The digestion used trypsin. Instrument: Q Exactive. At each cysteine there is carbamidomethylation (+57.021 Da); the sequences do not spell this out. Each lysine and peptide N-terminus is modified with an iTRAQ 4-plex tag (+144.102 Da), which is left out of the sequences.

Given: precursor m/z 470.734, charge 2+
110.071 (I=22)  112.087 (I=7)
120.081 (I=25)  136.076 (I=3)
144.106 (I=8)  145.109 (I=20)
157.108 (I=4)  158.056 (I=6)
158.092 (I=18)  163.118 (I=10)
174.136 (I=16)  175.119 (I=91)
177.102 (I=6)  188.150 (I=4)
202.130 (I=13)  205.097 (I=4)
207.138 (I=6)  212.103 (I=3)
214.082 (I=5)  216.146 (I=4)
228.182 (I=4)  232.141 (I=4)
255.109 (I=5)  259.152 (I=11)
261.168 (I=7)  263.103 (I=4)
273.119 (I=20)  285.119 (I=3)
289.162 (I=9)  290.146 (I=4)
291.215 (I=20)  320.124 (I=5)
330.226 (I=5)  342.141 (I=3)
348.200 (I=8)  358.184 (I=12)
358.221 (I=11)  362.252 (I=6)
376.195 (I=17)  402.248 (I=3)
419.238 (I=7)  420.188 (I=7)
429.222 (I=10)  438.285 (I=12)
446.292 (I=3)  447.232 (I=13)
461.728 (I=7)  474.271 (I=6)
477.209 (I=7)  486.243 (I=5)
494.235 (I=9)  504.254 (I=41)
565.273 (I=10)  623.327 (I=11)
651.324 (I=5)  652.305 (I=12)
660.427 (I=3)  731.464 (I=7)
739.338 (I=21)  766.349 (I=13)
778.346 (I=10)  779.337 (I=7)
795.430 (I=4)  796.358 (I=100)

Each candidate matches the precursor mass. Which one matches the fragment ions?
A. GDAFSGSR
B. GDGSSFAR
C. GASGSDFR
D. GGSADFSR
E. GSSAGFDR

Option E: GSSAGFDR.

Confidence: 99%
Ions assigned:
ion	m/z
y1	175.119
b5	504.254
imm(F)	120.081
y7	739.338
y2-17	273.119
intact tag	145.109
y1-17	158.092
b3	376.195
a1	174.136
b4	447.232
b1	202.130
b7	766.349
b3-18	358.184
y6	652.305
a6	623.327
y5	565.273
b4-18	429.222
b2	289.162
y4	494.235
a3	348.200
imm(R-17)	112.087
y4-17	477.209
y3-17	420.188
a2	261.168
a4	419.238
parent-18^2	461.728
int(GF-28)	177.102
b6	651.324
b5-18	486.243
int(GFD)	320.124
y2	290.146
int(FD)	263.103
int(GF)	205.097
y1-18	157.108